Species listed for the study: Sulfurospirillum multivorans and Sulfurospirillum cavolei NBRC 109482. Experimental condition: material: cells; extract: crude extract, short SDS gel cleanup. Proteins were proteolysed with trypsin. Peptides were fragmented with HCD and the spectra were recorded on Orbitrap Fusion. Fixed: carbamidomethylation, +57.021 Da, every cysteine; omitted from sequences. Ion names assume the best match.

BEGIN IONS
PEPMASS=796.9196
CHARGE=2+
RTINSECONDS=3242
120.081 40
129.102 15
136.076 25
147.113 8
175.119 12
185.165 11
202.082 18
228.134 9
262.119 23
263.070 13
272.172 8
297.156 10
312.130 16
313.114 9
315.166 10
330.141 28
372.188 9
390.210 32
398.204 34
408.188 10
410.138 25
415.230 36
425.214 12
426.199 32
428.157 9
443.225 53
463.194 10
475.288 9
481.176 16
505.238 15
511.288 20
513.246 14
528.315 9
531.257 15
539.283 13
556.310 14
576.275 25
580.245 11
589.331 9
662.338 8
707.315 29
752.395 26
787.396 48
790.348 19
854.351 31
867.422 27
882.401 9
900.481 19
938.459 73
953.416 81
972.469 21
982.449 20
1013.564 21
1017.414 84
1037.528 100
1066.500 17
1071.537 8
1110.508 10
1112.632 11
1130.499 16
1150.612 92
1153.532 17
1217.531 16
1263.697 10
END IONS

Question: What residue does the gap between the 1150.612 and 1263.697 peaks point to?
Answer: Peak-to-peak difference 113.085; matches leucine or isoleucine (L/I), residue mass 113.084.

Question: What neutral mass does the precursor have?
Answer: 1591.825 Da, which is the difference m/z − 1.00728 multiplied by 2.

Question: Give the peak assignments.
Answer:
y1 +K: 147.113
y4 +NLT: 475.288
y5 +N: 589.331
y6 +Y: 752.395
y7 +D: 867.422
y8 +A: 938.459
y9 +V: 1037.528
y10 +I: 1150.612
y11 +I: 1263.697
b4: 330.141
b5 +I: 443.225
b6 +I: 556.310
y1-H2O: 129.102
b4-H2O: 312.130
b4-NH3: 313.114
b5-H2O: 425.214
b5-NH3: 426.199
b6-NH3: 539.283
a5: 415.230
a6: 528.315
int. SNI-H2O: 297.156
int. SNI: 315.166
int. GSNI: 372.188
int. YNNL: 505.238
imm(Y): 136.076

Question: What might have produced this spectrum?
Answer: AGSNIIVADYNNLTK
Reliability: 99%

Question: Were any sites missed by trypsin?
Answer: No missed cleavages.